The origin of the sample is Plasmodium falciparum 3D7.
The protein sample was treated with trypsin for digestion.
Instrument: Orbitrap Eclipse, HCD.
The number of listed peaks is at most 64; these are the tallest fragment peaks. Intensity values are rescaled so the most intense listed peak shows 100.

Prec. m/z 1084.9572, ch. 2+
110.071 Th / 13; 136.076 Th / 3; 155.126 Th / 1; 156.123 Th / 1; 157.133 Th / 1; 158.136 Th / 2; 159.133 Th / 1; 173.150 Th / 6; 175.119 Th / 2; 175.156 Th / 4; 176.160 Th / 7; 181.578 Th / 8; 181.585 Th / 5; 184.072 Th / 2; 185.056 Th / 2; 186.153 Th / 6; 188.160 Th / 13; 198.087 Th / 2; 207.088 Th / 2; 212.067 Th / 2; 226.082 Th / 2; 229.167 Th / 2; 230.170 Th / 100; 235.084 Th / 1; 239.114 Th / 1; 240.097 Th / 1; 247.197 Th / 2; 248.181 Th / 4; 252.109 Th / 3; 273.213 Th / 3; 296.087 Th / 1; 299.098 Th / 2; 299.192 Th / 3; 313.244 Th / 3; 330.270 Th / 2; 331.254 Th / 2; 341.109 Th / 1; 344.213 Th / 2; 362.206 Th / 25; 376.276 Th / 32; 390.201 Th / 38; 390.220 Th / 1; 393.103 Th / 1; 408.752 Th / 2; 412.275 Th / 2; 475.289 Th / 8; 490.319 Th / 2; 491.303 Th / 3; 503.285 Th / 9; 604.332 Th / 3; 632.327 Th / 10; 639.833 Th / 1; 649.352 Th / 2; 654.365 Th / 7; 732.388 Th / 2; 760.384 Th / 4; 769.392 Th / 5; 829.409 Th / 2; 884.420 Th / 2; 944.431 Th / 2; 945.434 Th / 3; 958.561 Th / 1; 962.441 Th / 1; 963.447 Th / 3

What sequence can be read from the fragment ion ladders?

The 2+ precursor ion, m/z 1084.9572, has neutral mass 2167.900 Da.

The y series is read from the C-terminus and starts from water plus a proton (19.018):
y1 376.276: +357.258 = K(+229.16)
y2 491.303: +115.027 = D
y3 654.365: +163.062 = Y
y4 769.392: +115.027 = D
y5 884.420: +115.028 = D
Subtracting the last y ion from MH+: 1284.49 = a stretch that the mass alone does not identify

Reading the b ions from the N-terminus, with a proton (1.007) as the start:
b1 390.201: +389.194 = C(+57.02) with the terminal +229.16
b2 503.285: +113.084 = L/I
b3 632.327: +129.042 = E
b4 760.384: +128.057 = Q

Between the cleavages of b 760.384 and y 884.420, by the precursor mass: 525.11 = a stretch that the mass alone does not identify

So far the sequence reads (+229.16)-C(+57.02)LEQ[525.11 Da]DDYDK(+229.16), with masses in place of the unread parts. Any L could be I.

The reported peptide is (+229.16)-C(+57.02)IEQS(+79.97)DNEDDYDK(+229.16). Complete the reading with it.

525.11 = S(+79.97)DNE (calculated 525.111)
Calculated mass 2167.902 Da; observed 2167.900 Da.

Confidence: 99%
Assigned peaks: 230.170 = whole tag, 390.201 = b1, 376.276 = y1, 362.206 = a1, 632.327 = b3, 503.285 = b2, 475.289 = a2, 654.365 = y3, 769.392 = y4, 760.384 = b4, 136.076 = immonium Y, 491.303 = y2, 604.332 = a3, 732.388 = a4, 944.431 = b6-98, 884.420 = y5, 829.409 = b5-98